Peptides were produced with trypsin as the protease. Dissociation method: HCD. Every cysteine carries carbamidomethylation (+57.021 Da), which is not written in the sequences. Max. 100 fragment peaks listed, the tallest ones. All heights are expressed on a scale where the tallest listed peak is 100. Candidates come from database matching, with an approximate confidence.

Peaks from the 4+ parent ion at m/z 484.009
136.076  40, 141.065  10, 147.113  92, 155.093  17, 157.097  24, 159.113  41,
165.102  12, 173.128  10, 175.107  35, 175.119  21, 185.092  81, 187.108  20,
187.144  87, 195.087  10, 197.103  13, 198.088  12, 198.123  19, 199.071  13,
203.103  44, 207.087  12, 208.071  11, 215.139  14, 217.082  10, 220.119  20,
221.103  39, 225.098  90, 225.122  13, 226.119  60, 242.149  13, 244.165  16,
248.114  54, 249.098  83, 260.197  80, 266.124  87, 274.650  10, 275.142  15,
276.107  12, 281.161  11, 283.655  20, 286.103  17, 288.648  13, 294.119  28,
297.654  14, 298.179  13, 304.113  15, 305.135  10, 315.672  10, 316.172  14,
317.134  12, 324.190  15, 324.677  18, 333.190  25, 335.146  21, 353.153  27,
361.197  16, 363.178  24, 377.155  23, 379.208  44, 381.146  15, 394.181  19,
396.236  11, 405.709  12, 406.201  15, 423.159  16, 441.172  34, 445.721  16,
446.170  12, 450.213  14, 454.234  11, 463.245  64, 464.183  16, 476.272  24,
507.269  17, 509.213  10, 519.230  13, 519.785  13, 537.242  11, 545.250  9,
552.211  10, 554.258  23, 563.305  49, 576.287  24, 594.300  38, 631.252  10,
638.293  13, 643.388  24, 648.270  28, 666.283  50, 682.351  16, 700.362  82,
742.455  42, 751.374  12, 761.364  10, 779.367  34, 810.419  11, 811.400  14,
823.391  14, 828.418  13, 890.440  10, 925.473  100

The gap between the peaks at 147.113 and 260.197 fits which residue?
Gap: 113.084 | Match: leucine or isoleucine (L/I) | Residue mass: 113.084

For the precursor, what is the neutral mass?
1932.007 Da, obtained as 4 × (m/z − 1.00728).

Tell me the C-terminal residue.
Lysine, symbol K.

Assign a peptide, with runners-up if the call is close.
1. LQHQSVTTLPQHSSEIK (99%)

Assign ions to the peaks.
147.113 → y1
225.122 → b2-NH3
242.149 → b2
260.197 → y2
286.103 → internal-SSE-H2O
288.648 → b5-H2O++
297.654 → b5++
304.113 → internal-SSE
361.197 → b3-H2O
363.178 → internal-PQH
379.208 → b3
394.181 → internal-QHQ
405.709 → y7-H2O++
406.201 → y7-NH3++
441.172 → internal-HSSE
450.213 → internal-PQHS
454.234 → y8-H2O++
463.245 → y8++
476.272 → y4
507.269 → b4
519.785 → y9++
537.242 → internal-PQHSS
563.305 → y5
576.287 → b5-H2O
594.300 → b5
666.283 → internal-PQHSSE
682.351 → y6-H2O
700.362 → y6
810.419 → y7-H2O
811.400 → y7-NH3
828.418 → y7
925.473 → y8

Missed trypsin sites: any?
No.

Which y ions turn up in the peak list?
y1, y2, y4, y5, y6, y7, y8 and y9.